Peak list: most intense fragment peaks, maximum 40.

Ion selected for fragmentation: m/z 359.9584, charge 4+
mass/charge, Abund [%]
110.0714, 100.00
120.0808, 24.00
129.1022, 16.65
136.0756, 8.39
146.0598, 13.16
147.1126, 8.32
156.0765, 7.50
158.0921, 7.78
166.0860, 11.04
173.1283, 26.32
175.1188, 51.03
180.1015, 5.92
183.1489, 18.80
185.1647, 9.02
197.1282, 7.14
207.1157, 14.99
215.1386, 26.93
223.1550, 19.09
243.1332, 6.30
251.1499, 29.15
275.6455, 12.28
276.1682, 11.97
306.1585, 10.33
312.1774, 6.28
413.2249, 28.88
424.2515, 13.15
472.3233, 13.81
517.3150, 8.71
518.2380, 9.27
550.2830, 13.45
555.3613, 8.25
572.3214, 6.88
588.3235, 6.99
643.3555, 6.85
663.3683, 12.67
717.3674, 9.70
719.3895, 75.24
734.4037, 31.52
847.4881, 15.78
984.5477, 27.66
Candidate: LEPLHLALHHTR (about even); alternatively IEPLHLALHHTR (about even)
Observed mass: 1435.804 Da
Fragment annotation (best match):
immonium H 110.0714
y1 175.1188
y6 734.4037
internal LH 251.1499
y3 413.2249
y8 984.5477
a2 215.1386
internal LH-CO 223.1550
y7 847.4881
y3++ 207.1157
y4 550.2830
y7++ 424.2515
y5 663.3683
y4++ 275.6455
y2 276.1682
y1-NH3 158.0921
b5-H2O 572.3214
b2 243.1332

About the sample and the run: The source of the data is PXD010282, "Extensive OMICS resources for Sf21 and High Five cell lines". Species listed for the study: Spodoptera frugiperda and Trichoplusia ni. Recorded for this sample: strain: Sf21; material: cells; extract: tryptic peptides, high pH reversed-phase prefractionated; method: MaxQuant Andromeda peak list, HCD FTMS. The proteins underwent trypsin digestion. Note that fragments of known charge are reported as if singly charged.